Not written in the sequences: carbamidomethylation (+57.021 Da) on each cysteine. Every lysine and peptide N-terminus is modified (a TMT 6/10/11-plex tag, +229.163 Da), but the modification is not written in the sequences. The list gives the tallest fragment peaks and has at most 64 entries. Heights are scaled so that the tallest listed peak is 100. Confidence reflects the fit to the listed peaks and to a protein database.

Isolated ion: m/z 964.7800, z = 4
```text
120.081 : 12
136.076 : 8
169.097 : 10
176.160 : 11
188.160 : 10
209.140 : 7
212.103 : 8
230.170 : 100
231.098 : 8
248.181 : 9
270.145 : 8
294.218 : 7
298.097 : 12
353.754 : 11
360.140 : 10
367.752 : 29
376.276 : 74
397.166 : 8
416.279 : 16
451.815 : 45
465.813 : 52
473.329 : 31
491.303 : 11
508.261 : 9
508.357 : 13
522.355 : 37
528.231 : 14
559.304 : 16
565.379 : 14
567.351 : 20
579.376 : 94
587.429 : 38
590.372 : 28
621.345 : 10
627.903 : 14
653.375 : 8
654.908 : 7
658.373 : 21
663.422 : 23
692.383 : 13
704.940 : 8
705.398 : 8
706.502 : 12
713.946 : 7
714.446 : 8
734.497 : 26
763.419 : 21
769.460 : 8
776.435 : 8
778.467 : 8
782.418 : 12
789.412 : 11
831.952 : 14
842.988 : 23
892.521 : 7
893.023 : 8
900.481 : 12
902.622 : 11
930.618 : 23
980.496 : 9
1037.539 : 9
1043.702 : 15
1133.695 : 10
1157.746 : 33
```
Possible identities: {"KFPVLNPATEEVICHVEEGDKADVDK": 0.99}
Calculated mass: 3855.0900 Da
Intensity explained: 77%
Cleavages seen: 23 of 25
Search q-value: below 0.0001
Measured neutral mass: 3855.091 Da
Order not fixed by the main ion series: G19-D20
Fragment matches: 120.081 imm(F), 169.097 int. PA, 212.103 int. NP, 230.170 tag ion, 231.098 int. TE, 270.145 int. PAT, 294.218 b1++, 298.097 int. CH, 360.140 int. TEE, 367.752 b2++, 376.276 y1+, 397.166 int. CHV, 416.279 b3++, 465.813 b4++, 491.303 y2+, 522.355 b5++, 528.231 int. PATEE, 567.351 y6++, 579.376 b6++, 587.429 b1+, 590.372 y3+, 627.903 b7++, 653.375 y8++, 654.908 b8-NH3++, 663.422 b8++, 704.940 b9-H2O++, 705.398 y4+, 706.502 a2+, 713.946 b9++, 714.446 b9++ iso1, 734.497 b2+, 769.460 b10-H2O++, 776.435 y5+, 778.467 b10++, 782.418 y10++, 831.952 y11++, 842.988 b11++, 892.521 b12++, 893.023 b12++ iso1, 900.481 y12++, 902.622 a4+, 930.618 b4+, 980.496 y13++, 1043.702 b5+, 1133.695 y6+, 1157.746 b6+

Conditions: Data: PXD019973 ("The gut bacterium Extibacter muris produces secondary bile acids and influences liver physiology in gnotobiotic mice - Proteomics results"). The biological source of the sample is Mus musculus. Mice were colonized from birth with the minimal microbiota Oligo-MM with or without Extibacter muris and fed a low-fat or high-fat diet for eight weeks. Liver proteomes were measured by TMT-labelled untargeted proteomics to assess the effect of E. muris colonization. Protease for the digest: trypsin. The instrument was Q Exactive HF.